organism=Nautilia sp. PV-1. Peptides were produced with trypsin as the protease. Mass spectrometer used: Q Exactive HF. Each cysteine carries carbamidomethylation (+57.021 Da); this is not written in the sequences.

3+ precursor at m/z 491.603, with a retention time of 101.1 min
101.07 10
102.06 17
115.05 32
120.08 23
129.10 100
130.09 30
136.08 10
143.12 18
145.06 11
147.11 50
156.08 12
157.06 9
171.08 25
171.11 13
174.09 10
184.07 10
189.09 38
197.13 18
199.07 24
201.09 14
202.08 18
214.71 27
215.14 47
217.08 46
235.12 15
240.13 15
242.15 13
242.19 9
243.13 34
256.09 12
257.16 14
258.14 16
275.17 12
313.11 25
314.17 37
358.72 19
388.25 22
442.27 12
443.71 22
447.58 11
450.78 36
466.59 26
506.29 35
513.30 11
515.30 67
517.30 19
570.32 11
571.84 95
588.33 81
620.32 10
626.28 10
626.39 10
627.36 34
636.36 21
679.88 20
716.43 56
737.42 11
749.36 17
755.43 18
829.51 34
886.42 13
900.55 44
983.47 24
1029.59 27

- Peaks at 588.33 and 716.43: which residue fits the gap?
  The spacing of 128.10 matches lysine (K), whose residue mass is 128.09.

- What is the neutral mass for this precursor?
  Subtract 1.00728 from the m/z and multiply the result by 3: 1471.787 Da.

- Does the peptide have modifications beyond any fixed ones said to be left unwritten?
  No reportable modification.

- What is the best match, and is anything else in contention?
  GGSEIEALKAELQK
Reliability: high

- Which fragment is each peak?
  147.11: y1, 275.17: y2, 388.25: y3, 517.30: y4, 588.33: y5, 716.43: y6, 358.72: y6^2+, 829.51: y7, 900.55: y8, 450.78: y8^2+, 1029.59: y9, 515.30: y9^2+, 571.84: y10^2+, 636.36: y11^2+, 679.88: y12^2+, 115.05: b2, 202.08: b3, 129.10: y1-18, 130.09: y1-17, 257.16: y2-18, 258.14: y2-17, 570.32: y5-18, 442.27: y8-17^2+, 506.29: y9-18^2+, 627.36: y11-18^2+, 184.07: b3-18, 313.11: b4-18, 626.28: b7-18, 174.09: a3, 145.06: GS internal, 189.09: SE-28 internal, 199.07: SE-18 internal, 201.09: EA internal, 215.14: EI-28 internal, 217.08: SE internal, 242.15: LQ internal, 242.19: LK internal, 243.13: EI internal, 314.17: IEA internal, 101.07: Imm-Q, 102.06: Imm-E

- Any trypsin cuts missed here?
  1 missed, following K9.